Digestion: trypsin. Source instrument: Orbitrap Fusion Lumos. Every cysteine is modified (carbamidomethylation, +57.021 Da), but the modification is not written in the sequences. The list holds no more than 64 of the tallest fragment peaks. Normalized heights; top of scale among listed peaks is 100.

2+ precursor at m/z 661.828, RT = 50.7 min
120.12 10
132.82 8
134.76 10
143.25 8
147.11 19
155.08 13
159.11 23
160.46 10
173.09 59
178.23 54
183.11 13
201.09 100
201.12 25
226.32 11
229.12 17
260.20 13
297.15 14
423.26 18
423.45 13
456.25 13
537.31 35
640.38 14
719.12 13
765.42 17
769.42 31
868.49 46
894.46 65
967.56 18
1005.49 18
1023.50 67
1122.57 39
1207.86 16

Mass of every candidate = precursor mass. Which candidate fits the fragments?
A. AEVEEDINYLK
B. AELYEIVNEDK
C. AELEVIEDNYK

Which one? A, AEVEEDINYLK. How many b and y ions does each candidate match? 9 for A, 3 for B and 3 for C.

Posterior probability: 0.99
Ions assigned: 201.09 [b2], 1023.50 [y8], 894.46 [y7], 173.09 [a2], 1122.57 [y9], 537.31 [y4], 147.11 [y1], 423.26 [y3], 1005.49 [y8-H2O], 765.42 [y6], 260.20 [y2]
Probably co-isolated: LDQVVESPAIPR/2 at m/z 662.37, with 229.12 [b2], 456.25 [b4], 640.38 [y6], 769.42 [y7], 868.49 [y8], 967.56 [y9]